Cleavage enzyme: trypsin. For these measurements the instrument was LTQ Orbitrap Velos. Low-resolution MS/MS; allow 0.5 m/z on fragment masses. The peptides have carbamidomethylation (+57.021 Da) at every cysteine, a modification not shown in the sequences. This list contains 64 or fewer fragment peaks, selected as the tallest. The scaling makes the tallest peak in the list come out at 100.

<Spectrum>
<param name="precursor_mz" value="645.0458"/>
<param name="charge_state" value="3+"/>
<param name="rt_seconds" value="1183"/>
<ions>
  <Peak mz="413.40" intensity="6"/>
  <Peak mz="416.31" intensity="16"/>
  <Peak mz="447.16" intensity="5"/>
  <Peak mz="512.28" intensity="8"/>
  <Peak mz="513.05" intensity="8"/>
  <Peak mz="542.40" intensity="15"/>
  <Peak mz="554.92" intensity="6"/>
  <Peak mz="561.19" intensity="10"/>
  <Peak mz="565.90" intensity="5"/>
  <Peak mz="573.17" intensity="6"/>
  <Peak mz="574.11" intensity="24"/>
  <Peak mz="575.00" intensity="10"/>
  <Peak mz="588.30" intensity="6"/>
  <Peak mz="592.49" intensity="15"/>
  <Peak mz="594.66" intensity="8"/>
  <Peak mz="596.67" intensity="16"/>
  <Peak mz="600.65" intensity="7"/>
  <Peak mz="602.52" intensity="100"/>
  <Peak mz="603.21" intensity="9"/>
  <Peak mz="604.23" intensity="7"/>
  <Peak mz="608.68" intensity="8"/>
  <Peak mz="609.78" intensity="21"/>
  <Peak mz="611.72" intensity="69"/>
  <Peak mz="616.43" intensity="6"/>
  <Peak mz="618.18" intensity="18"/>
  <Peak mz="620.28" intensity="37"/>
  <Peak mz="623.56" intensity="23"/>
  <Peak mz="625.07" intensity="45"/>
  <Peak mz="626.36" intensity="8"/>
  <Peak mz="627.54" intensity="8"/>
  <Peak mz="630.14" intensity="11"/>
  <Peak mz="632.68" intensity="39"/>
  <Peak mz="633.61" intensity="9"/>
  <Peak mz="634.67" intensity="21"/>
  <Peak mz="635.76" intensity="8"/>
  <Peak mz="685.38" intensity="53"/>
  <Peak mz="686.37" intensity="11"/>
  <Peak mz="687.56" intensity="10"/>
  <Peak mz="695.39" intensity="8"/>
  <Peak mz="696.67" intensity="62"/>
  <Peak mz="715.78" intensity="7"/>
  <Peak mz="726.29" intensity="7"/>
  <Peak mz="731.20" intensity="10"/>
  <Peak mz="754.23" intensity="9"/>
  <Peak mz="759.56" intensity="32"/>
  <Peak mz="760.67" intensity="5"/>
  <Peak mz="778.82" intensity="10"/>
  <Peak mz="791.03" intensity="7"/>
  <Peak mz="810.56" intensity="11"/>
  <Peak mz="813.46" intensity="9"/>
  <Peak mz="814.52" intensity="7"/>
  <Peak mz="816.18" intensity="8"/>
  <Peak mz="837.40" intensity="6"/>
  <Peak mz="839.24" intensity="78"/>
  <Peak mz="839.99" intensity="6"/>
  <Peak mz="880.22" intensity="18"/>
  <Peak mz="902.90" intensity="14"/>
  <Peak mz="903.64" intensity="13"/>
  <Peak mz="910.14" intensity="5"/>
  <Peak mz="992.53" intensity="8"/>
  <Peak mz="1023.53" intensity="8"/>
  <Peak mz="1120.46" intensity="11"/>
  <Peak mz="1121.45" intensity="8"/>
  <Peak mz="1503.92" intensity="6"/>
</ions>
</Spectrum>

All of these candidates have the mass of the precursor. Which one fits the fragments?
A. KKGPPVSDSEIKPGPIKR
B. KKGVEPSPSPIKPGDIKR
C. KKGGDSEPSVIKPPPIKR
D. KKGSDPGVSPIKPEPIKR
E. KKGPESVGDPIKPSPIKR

Candidate B, KKGVEPSPSPIKPGDIKR.

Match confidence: 99%
Labelled peaks:
602.52 y17+++
839.24 y16++
696.67 y13++
685.38 y6
625.07 b12++
759.56 b15++
880.22 b17++
416.31 y3
542.40 b5
902.90 y17++
1120.46 b11
686.37 y6 iso1
810.56 y15++
561.19 b11++
813.46 y7
1121.45 b11 iso1
1023.53 y9
816.18 b16++
512.28 y9++
726.29 b7
413.40 b4
588.30 y5